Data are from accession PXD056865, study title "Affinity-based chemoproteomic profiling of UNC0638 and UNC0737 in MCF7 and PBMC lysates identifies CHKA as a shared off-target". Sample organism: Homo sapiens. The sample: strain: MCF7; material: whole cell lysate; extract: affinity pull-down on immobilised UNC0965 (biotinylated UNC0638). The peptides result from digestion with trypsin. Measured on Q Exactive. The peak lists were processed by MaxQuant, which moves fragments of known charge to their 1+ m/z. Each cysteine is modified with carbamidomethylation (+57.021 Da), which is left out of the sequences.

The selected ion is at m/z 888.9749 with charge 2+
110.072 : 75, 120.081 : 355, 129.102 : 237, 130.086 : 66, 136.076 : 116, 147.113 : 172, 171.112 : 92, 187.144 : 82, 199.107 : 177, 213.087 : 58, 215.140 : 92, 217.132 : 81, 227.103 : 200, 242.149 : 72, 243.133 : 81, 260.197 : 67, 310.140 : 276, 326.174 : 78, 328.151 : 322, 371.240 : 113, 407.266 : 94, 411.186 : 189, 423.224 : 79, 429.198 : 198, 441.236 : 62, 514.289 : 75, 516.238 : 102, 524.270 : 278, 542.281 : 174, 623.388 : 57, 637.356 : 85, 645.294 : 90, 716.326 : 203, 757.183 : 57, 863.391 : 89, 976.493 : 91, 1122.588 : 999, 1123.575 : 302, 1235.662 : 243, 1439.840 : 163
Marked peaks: y1 147.113, y2 260.197, y3 407.266, y10 1122.588, y11 1235.662, b2 199.107, b3 328.151, b4 429.198, b5 542.281, y1-H2O 129.102, y1-NH3 130.086, b3-H2O 310.140, b4-H2O 411.186, b5-H2O 524.270, b6-H2O 637.356, a2 171.112, a5 514.289, TL-CO internal 187.144, TL internal 215.140, PE internal 227.103, PETL internal 441.236, imm. F 120.081
Candidate sequences:
1. TPETLLPFAEAEAFLK: 0.99
Calculated mass: 1775.9346 Da
Precursor error: +0.4 ppm
Cleavages seen: 8 of 15
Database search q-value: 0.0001
Source protein: MAP7 domain-containing protein 1 (MAP7D1, Q3KQU3)
Position in protein: 813-828
Residues whose order the peaks leave open: T1-P2, P7-A13